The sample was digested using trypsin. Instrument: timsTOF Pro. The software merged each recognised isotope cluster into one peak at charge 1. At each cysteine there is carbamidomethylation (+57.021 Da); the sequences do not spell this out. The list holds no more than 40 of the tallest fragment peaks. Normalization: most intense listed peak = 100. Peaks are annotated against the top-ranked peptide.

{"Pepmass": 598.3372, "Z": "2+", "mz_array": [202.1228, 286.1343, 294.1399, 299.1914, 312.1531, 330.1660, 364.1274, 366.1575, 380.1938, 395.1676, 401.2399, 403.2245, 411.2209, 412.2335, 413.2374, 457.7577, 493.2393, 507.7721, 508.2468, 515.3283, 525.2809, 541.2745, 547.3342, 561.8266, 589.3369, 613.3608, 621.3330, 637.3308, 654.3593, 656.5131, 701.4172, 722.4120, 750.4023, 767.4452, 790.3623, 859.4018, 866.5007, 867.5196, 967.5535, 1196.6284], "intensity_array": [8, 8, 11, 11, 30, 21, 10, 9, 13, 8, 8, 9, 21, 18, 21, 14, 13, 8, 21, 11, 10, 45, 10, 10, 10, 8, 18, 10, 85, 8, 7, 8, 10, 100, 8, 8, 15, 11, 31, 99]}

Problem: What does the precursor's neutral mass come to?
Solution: 1194.660 Da, i.e. (m/z − 1.00728) × 2.

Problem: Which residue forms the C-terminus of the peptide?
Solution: K = lysine.

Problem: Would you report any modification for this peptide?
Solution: None.

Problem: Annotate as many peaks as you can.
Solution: y3 +HQK = 412.2335 | y4 +E = 541.2745 | y5 +L = 654.3593 | y6 +L = 767.4452 | y7 +V = 866.5007 | y8 +T = 967.5535 | b3 +EVT = 330.1660 | b9(2+) = 525.2809 | y5-NH3 = 637.3308 | y6-NH3 = 750.4023 | b3-H2O = 312.1531 | b4-H2O = 411.2209 | precursor-H2O(2+) = 589.3369 | internal LEH = 380.1938 | internal EHQ = 395.1676

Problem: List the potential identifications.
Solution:
#1 EVTVLLEHQK - 99%

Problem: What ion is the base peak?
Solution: The ion y6 accounts for m/z 767.4452: the last 6 residues (LLEHQK), charge 1+.

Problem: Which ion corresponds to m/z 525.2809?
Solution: At m/z 525.2809: b9(2+), corresponding to the first 9 residues (EVTVLLEHQ), charge 2+.

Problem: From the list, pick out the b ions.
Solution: b3 and b9.